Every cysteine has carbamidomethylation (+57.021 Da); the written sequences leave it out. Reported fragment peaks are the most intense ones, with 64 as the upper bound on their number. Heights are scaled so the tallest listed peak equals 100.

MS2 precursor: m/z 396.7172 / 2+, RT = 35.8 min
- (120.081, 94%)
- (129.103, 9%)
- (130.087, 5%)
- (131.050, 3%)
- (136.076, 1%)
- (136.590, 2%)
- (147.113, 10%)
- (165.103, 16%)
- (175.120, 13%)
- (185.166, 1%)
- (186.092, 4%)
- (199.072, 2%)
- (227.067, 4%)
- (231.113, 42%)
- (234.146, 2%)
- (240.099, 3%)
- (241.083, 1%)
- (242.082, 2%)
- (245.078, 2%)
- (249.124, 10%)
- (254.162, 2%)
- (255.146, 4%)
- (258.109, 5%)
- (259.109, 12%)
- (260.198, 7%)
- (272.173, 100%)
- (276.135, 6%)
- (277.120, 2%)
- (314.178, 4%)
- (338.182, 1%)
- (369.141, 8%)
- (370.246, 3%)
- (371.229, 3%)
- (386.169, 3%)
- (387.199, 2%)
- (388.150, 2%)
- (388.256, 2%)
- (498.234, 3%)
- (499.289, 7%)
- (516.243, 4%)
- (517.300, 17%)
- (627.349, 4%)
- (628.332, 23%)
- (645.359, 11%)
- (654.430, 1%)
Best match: FQEAAVK
Posterior probability: 60%
Next best: QFEAAVK, 15%
The peaks leave doubt about the order of one residue pair.
Peak assignments for the leading candidate:
y1 +K: 147.113
y4 +AAV: 388.256
y5 +E: 517.300
y6 +Q: 645.359
b2 +FQ: 276.135
y1-H2O: 129.103
y1-NH3: 130.087
y4-H2O: 370.246
y4-NH3: 371.229
y5-H2O: 499.289
y6-H2O: 627.349
y6-NH3: 628.332
y6-H2O++: 314.178
b2-NH3: 259.109
b3-NH3: 388.150
int QE-H2O: 240.099
int QE: 258.109
immonium F: 120.081

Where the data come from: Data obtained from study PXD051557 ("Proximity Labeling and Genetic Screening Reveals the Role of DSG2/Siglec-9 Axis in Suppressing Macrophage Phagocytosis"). The specimen is from Homo sapiens. Recorded for this sample: strain: A375 melanoma cell line; material: cells; extract: streptavidin enrichment of biotinylated proteins. Digested with trypsin. Fragmentation by HCD; spectra measured on Q Exactive.